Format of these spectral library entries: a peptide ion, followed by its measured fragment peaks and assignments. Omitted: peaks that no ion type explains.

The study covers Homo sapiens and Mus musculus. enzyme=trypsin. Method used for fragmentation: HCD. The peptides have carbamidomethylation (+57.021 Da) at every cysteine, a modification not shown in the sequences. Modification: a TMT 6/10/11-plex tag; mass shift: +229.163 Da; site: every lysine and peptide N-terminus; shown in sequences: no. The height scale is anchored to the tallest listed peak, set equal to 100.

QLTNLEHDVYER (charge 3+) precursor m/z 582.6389
110.071 -> 45.3 imm. H
136.075 -> 10.7 imm. Y
175.119 -> 50.7 y1
230.170 -> 100.0 tag ion
358.229 -> 27.2 b1
409.694 -> 28.1 y6++
467.225 -> 11.9 y3
471.313 -> 20.0 b2
566.293 -> 41.8 y4
590.812 -> 15.1 b8++
658.407 -> 16.9 a4
681.319 -> 44.4 y5
686.405 -> 54.1 b4
799.487 -> 18.1 b5
818.382 -> 29.0 y6
928.528 -> 18.1 b6
947.421 -> 15.1 y7
Reliability: 99%

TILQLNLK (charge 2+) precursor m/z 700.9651
230.170 -> 100.0 tag ion
303.223 -> 12.6 a1
331.219 -> 40.8 b1
376.278 -> 58.4 y1
416.309 -> 11.9 a2
444.303 -> 42.4 b2
489.361 -> 24.8 y2
557.392 -> 27.2 b3
603.405 -> 25.0 y3
685.450 -> 30.3 b4
691.957 -> 9.3 parent-H2O++
692.463 -> 14.5 parent-NH3++
716.497 -> 21.6 y4
798.536 -> 16.8 b5
844.547 -> 17.3 y5
912.579 -> 21.8 b6
957.633 -> 28.8 y6
1070.725 -> 13.7 y7
Reliability: 99%

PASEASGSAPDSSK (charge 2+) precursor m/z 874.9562
230.170 -> 100.0 tag ion
370.263 -> 13.9 a2
376.276 -> 22.5 y1
398.260 -> 15.5 b2
485.291 -> 10.2 b3
550.339 -> 58.1 y3
614.335 -> 28.1 b4
685.368 -> 17.3 b5
762.419 -> 58.1 y5
898.446 -> 11.5 b8-H2O
916.452 -> 31.5 b8
987.500 -> 29.4 b9
1135.582 -> 16.6 y10
1199.566 -> 24.9 b11
Reliability: 99%